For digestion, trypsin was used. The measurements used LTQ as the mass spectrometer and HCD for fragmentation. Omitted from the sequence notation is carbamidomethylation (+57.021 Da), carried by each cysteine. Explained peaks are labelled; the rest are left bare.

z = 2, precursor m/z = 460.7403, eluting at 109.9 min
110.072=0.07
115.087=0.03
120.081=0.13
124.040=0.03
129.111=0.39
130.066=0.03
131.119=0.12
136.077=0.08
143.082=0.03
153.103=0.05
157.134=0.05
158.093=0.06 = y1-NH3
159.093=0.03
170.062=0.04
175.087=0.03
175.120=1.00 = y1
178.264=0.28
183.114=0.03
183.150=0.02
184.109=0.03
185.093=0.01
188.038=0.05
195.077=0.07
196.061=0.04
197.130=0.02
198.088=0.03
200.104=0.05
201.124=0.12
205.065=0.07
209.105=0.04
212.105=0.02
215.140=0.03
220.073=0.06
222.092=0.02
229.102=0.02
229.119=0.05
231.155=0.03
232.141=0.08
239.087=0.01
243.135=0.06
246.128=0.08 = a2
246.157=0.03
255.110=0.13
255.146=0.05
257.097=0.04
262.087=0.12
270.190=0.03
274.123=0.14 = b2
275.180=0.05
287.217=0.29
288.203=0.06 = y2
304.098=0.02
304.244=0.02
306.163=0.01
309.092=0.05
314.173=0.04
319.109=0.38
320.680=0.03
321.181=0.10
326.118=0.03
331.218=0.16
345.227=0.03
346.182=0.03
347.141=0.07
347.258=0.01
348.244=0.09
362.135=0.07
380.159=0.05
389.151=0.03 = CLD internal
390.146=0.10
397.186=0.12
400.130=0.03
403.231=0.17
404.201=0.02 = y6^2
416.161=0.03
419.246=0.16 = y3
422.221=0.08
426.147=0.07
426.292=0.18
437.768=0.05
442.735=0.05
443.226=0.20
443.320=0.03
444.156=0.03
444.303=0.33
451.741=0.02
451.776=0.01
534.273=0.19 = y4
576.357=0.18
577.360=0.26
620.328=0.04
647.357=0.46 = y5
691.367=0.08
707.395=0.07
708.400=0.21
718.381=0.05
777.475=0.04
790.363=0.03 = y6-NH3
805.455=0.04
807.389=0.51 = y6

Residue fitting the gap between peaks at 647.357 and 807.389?
A residue mass of 160.031, that of cysteine (C) with carbamidomethylation, matches the observed gap of 160.032.

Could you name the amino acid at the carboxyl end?
That is arginine (R).

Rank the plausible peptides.
ICLDMLR
Confidence in the match: almost certain

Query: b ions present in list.
b2.

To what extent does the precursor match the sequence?
The theoretical m/z is 460.7382, which gives an error of +4.5 ppm.

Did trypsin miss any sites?
No, none.